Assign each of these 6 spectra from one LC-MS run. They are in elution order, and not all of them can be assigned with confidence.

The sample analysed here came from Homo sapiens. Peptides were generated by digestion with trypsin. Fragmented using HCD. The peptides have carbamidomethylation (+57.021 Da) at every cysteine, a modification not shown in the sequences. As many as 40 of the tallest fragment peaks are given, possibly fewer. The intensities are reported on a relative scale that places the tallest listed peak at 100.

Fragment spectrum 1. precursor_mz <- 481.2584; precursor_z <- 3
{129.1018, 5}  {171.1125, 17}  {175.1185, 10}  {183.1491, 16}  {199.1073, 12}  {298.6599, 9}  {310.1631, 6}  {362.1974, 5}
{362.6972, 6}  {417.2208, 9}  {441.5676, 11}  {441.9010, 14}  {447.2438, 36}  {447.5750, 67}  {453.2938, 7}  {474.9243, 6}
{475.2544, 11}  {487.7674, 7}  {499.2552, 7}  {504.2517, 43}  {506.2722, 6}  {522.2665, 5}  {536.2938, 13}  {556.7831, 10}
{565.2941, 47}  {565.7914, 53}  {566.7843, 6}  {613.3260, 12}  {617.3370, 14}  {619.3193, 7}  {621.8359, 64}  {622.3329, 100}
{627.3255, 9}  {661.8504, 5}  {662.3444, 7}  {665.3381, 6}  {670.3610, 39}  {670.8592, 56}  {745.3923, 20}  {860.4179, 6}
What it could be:
1. TPINRNQLSQNR as its M+1 isotope (confidence 80%)
2. TPINRN[+0.9840]QLSQNR (confidence 5%)
Annotation, assuming the first: y10++ M+1 = 622.3329, y11+++ M+1 = 447.5750, y10++ = 621.8359, y11++ M+1 = 670.8592, y9++ M+1 = 565.7914, y9++ = 565.2941, y4 = 504.2517, y11++ = 670.3610, y11+++ = 447.2438, y6 = 745.3923, a2 = 171.1125, y5 = 617.3370, y10-NH3++ = 613.3260, b2 = 199.1073, parent-NH3+++ = 475.2544, y9-NH3++ = 556.7831, y1 = 175.1185, y3 = 417.2208, parent-H2O+++ = 474.9243, y11-NH3++ = 661.8504

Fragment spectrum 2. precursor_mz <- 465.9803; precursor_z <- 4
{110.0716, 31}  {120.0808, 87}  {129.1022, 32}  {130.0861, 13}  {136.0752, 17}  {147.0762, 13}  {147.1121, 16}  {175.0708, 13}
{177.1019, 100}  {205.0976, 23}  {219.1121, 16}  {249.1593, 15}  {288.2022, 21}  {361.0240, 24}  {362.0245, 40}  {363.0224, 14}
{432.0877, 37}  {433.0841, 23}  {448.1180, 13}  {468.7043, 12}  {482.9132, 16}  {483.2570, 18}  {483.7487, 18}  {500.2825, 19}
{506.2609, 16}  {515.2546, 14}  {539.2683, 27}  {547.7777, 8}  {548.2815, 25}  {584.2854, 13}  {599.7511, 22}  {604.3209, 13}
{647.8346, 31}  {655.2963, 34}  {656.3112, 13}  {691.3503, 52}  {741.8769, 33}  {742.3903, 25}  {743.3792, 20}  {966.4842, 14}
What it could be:
1. GFSSTSSLQSHMQAHKK (confidence 99%)
PTMs: none
Annotation: a2 = 177.1019, Imm-F = 120.0808, y12++ = 691.3503, y13++ = 741.8769, y1-H2O = 129.1022, Imm-H = 110.0716, y11++ = 647.8346, y9-NH3++ = 539.2683, b2 = 205.0976, y8++ = 483.7487, y1 = 147.1121, y8 = 966.4842, y10++ = 604.3209, internal-SS-CO = 147.0762, y1-NH3 = 130.0861, internal-SS = 175.0708, y9++ = 547.7777

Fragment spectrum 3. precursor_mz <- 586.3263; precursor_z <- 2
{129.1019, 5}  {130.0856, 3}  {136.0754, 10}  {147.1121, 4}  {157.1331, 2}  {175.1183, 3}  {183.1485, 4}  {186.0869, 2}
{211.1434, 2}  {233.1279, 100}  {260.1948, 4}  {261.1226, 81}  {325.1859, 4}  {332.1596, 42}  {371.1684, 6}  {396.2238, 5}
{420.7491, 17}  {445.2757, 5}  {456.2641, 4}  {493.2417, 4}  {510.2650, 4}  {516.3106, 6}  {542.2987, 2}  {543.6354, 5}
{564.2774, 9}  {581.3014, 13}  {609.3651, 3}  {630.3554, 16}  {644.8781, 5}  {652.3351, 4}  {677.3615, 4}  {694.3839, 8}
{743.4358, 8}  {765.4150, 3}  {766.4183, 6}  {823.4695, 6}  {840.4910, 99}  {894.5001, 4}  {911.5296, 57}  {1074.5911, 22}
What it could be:
1. PYAPINANAIK (confidence 99%)
PTMs: none
Annotation: a2 = 233.1279, y8 = 840.4910, b2 = 261.1226, y9 = 911.5296, b3 = 332.1596, y10 = 1074.5911, y8++ = 420.7491, y6 = 630.3554, internal-PINANA = 581.3014, Imm-Y = 136.0754, y7 = 743.4358, y8-NH3 = 823.4695, y5 = 516.3106, internal-NANA = 371.1684, internal-APIN = 396.2238, y4 = 445.2757, y1-H2O = 129.1019, internal-PI-CO = 183.1485, internal-PINAN = 510.2650, internal-PIN = 325.1859, y1 = 147.1121, y9++ = 456.2641, y9-NH3 = 894.5001, y2 = 260.1948, y1-NH3 = 130.0856, internal-PI = 211.1434, internal-NA = 186.0869, b5 = 542.2987

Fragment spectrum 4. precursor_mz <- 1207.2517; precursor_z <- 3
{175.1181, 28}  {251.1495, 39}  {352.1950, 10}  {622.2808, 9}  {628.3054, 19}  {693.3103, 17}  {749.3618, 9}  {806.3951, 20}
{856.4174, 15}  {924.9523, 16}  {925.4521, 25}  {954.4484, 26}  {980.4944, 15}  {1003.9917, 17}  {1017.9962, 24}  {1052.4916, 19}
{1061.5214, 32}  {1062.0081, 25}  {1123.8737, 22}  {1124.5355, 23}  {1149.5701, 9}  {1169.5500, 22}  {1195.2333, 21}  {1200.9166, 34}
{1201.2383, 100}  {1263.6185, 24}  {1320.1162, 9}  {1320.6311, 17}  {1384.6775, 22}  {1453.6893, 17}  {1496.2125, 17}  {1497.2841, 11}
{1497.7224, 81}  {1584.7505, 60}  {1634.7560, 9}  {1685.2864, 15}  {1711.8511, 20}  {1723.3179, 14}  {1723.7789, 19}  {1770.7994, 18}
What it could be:
1. LHTFESHKDEIFQVHWSPHNETILASSGTDR as its M+1 isotope (confidence 90%)
PTMs: none
Annotation: parent-NH3+++ = 1201.2383, y14 = 1497.7224, y15 = 1584.7505, b2 = 251.1495, parent-H2O+++ = 1200.9166, b17++ = 1061.5214, y1 = 175.1181, y17++ = 954.4484, b15++ M+1 = 925.4521, b16++ = 1017.9962, y12 = 1263.6185, b19-H2O++ = 1169.5500, y8 = 806.3951, b14 = 1711.8511, b5 = 628.3054, b17-H2O++ = 1052.4916, b11-NH3 = 1320.6311, y7 = 693.3103, y26++ = 1496.2125, y18++ = 1003.9917, b15++ = 924.9523, b14++ = 856.4174, b8 = 980.4944, b3 = 352.1950, y23++ = 1320.1162, y6 = 622.2808, y14++ = 749.3618, y11 = 1149.5701

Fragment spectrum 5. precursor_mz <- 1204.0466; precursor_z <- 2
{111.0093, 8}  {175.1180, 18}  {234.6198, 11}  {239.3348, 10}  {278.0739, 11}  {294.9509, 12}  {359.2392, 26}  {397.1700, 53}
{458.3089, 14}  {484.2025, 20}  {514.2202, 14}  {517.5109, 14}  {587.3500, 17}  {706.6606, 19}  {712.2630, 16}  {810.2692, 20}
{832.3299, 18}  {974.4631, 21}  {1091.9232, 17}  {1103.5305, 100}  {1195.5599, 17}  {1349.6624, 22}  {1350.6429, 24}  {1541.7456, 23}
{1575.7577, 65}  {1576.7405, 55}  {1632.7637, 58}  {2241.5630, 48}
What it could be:
1. Q[+0.9840]LGDSSGEGPEFVEEEEEVALR (confidence 55%)
2. QLGDSSGEGPEFVEEEEEVALR as its M+1 isotope (confidence 30%)
Annotation, assuming the first: y9 = 1103.5305, y13 = 1575.7577, y14 = 1632.7637, b4-H2O = 397.1700, y3 = 359.2392, y11 = 1349.6624, y8 = 974.4631, b5-H2O = 484.2025, y1 = 175.1180, b9 = 832.3299, y5 = 587.3500, y4 = 458.3089

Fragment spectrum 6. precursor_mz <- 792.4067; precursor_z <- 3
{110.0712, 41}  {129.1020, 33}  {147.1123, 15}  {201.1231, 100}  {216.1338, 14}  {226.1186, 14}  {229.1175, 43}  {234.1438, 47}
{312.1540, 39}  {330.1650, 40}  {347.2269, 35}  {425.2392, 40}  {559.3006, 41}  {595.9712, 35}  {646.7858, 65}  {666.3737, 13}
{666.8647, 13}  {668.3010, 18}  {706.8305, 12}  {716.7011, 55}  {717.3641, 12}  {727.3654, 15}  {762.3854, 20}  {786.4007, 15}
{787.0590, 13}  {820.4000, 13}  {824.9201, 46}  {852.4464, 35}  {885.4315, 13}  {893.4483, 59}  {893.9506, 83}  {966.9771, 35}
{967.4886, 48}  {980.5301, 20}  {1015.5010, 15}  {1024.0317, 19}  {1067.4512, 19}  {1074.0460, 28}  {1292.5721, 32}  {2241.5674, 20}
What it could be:
1. DITLFHAMDTLHKNIYDISK (confidence 99%)
PTMs: none
Annotation: a2 = 201.1231, y15++ M+1 = 893.9506, y15++ = 893.4483, y2 = 234.1438, y14++ = 824.9201, b2 = 229.1175, Imm-H = 110.0712, y9++ = 559.3006, b3 = 330.1650, b4-H2O = 425.2392, b3-H2O = 312.1540, y7 = 852.4464, y3 = 347.2269, y16++ = 966.9771, y1-H2O = 129.1020, y18++ = 1074.0460, y8 = 980.5301, b13++ = 762.3854, y1 = 147.1123, parent-H2O+++ = 786.4007, y2-H2O = 216.1338, y11++ = 666.3737